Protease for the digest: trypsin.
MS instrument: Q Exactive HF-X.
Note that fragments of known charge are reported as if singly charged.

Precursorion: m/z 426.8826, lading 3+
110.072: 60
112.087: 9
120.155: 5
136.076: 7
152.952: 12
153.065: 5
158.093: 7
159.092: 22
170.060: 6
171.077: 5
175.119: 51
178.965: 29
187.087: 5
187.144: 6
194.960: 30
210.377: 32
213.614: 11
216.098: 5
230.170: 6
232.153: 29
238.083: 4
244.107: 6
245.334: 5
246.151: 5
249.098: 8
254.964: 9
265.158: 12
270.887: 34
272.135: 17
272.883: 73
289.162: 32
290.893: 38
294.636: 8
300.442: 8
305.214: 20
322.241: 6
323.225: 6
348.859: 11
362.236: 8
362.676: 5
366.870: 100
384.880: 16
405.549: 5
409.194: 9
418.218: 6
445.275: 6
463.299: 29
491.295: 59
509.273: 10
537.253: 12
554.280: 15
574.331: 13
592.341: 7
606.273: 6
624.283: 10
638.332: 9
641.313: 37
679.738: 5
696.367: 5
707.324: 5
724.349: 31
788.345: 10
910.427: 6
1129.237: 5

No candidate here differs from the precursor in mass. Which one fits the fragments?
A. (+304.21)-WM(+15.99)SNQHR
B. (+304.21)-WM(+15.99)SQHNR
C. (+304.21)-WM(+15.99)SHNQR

Answer: B

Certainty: 99%
Annotation: 110.072: imm H | 112.087: imm R-NH3 | 158.093: y1-NH3 | 159.092: imm W | 175.119: y1 | 213.614: y3++ | 272.135: y2-NH3 | 289.162: y2 | 305.214: whole tag | 405.549: precursor-CH4SO+++ | 409.194: y3-NH3 | 463.299: a1 | 491.295: b1 | 537.253: y4-NH3 | 554.280: y4 | 574.331: b2-CH4SO | 624.283: y5-NH3 | 638.332: b2 | 641.313: y5 | 724.349: y6-CH4SO | 788.345: y6